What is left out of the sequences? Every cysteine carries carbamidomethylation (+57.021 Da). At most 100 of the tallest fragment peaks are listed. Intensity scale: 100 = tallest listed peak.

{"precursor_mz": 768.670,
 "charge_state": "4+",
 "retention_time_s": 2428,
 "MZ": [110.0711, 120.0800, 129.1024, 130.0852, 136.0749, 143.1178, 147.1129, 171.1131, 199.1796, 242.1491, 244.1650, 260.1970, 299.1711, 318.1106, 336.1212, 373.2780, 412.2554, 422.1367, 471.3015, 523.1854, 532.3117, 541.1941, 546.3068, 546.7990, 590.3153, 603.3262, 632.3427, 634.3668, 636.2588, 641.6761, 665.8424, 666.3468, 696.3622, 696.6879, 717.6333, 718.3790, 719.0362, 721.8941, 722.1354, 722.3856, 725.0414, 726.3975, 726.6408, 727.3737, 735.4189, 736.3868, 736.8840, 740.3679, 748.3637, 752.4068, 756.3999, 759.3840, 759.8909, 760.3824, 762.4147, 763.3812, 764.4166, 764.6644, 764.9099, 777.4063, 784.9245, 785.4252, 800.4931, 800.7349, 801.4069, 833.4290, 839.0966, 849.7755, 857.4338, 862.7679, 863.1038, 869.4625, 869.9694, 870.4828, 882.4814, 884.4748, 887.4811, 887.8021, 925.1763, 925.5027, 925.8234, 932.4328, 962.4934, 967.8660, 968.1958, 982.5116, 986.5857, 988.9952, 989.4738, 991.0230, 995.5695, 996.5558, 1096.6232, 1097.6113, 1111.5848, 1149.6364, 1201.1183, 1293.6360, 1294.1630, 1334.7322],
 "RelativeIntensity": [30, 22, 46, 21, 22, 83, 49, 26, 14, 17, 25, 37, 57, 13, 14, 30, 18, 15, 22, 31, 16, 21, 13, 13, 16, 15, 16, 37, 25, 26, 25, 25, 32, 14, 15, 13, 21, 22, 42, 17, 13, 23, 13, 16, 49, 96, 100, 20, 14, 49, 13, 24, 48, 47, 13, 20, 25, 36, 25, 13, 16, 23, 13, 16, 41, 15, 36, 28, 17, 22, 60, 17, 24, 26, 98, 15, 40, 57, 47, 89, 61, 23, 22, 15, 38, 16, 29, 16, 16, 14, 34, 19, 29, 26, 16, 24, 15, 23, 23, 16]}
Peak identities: y13^2 isotope = 736.8840; y13^2 = 736.3868; y17-NH3^2 = 925.5027; a2 = 143.1178; b23^3 isotope = 863.1038; b3 = 299.1711; y1 = 147.1129; b13^2 = 752.4068; y24^3 = 925.1763; y1-H2O = 129.1024; y23^3 = 887.4811; y25^3 isotope = 968.1958; y2 = 260.1970; precursor-NH3^4 isotope = 764.6644; b22^3 = 839.0966; y3 = 373.2780; H immonium = 110.0711; y9 = 986.5857; y22^3 = 849.7755; b2 = 171.1131; b17^3 = 641.6761; precursor-NH3^4 2nd isotope = 764.9099; precursor-NH3^4 = 764.4166; y10 = 1149.6364; y16^2 = 869.9694; y14^2 isotope = 785.4252; b23^2 = 1293.6360; b23^3 = 862.7679; Y immonium = 136.0749; y1-NH3 = 130.0852; b4 = 412.2554; b15^2 = 869.4625; y12 = 1334.7322; y14^2 = 784.9245; y18-NH3^2 = 982.5116; y25^3 = 967.8660; b10^2 = 603.3262; b21^2 = 1201.1183; y18^2 = 991.0230; b9^2 = 546.3068; y7 = 800.4931; b19^3 = 725.0414
Candidates:
1. GLQLISRWHNQGLPHGQYSVENAILIK (confident)
Calculated monoisotopic mass: 3070.6465 Da
Residues the ladder does not order: G1-L2, S6-H9, G12-L13, G16-Q17

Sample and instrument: Recorded for this sample: run type: standard. Tandem mass spectra were obtained by HCD. The peptides are synthetic standards.